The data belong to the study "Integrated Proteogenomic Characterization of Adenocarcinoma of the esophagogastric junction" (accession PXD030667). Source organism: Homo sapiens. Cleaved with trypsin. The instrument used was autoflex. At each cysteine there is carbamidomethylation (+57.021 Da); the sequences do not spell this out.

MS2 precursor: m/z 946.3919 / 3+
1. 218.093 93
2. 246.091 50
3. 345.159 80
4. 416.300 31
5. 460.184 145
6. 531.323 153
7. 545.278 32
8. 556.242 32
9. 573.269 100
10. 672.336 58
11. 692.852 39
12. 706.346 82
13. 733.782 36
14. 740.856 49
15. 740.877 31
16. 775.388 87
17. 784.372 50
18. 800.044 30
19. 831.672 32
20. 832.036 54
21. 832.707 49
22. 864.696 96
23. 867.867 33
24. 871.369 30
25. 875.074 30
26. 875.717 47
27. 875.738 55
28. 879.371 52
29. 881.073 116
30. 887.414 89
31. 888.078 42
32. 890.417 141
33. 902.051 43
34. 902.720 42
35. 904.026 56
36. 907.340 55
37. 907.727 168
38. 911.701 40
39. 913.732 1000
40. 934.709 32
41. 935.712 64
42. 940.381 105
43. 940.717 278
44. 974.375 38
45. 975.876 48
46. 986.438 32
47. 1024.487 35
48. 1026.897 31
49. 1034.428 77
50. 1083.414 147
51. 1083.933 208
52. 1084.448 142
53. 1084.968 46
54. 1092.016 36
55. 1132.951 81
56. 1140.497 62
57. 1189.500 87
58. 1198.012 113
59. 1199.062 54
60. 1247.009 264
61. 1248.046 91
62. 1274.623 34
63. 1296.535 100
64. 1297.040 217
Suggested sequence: NMVDLVNTHHLHS(ph)SS(ph)DDEDDRLK
ID confidence: 65%
Alternatives: NMVDLVNTHHLHSS(ph)S(ph)DDEDDRLK 20%; NMVDLVNTHHLHS(ph)S(ph)SDDEDDRLK 15%
Localization is not certain.
Source protein: Serine/threonine-protein phosphatase 6 regulatory subunit 1 (PPP6R1, Q9UPN7)
Protein positions: 517-539
Organism: Homo sapiens
Precursor neutral mass: 2836.154 Da
Fragment assignments (best match): a2 218.093, b2 246.091, b3 345.159, y3 416.300, b4 460.184, y4 531.323, b5-NH3 556.242, b5 573.269, b6 672.336, b12^2 706.346, b13-H3PO4^2 740.856, y6 775.388, b14-H3PO4^2 784.372, y20^3 831.672, y21^3 864.696, b15-H3PO4^2 867.867, b8 887.414, y7 890.417, y14^2 907.340, parent-H3PO4^3 913.732, parent-H2O^3 940.381, parent-NH3^3 940.717, b16^2 974.375, y15^2 975.876, b9 1024.487, y17-H3PO4^2 1034.428, y17^2 1083.414, y18^2 1132.951, y19-H3PO4^2 1140.497, y19^2 1189.500, y20-H3PO4^2 1198.012, y20^2 1247.009, b11 1274.623, y21^2 1296.535, b22-H3PO4^2 1297.040